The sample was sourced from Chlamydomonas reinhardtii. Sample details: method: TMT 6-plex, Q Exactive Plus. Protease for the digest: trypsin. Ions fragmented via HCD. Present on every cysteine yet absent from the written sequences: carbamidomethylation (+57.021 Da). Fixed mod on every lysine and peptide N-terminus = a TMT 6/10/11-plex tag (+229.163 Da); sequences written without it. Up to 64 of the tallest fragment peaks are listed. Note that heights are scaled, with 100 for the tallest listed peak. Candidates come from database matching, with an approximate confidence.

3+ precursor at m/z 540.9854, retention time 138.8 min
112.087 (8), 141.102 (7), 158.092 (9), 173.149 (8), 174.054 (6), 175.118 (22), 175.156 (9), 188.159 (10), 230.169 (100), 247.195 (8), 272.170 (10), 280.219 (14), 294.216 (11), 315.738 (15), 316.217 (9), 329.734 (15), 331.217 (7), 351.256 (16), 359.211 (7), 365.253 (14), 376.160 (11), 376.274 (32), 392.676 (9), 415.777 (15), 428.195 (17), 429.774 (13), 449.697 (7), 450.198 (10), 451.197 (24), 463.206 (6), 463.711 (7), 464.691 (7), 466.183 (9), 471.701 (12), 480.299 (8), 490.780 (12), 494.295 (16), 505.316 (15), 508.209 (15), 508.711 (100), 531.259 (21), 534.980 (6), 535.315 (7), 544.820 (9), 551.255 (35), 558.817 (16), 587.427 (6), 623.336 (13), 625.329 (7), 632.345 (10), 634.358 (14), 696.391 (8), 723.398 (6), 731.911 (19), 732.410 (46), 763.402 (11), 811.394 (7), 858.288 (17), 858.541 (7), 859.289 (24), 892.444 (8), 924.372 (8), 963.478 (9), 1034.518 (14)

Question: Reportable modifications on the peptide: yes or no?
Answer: Nope.

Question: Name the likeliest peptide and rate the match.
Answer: {"KAAEEEEK": "99%"}

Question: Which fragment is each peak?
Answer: 230.169: cleaved tag, 294.216: b1++, 329.734: b2++, 365.253: b3++, 376.274: y1+, 429.774: b4++, 494.295: b5++, 505.316: y2+, 534.980: prec-H2O+++, 535.315: prec-H2O+++ iso1, 558.817: b6++, 587.427: b1+, 623.336: b7++, 634.358: y3+, 763.402: y4+, 858.541: b4+, 892.444: y5+, 963.478: y6+, 1034.518: y7+

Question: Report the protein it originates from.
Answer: Dynein beta chain, flagellar outer arm (ODA4, Q39565), residues 1164 to 1171; it is shared, with other genes numbering 1.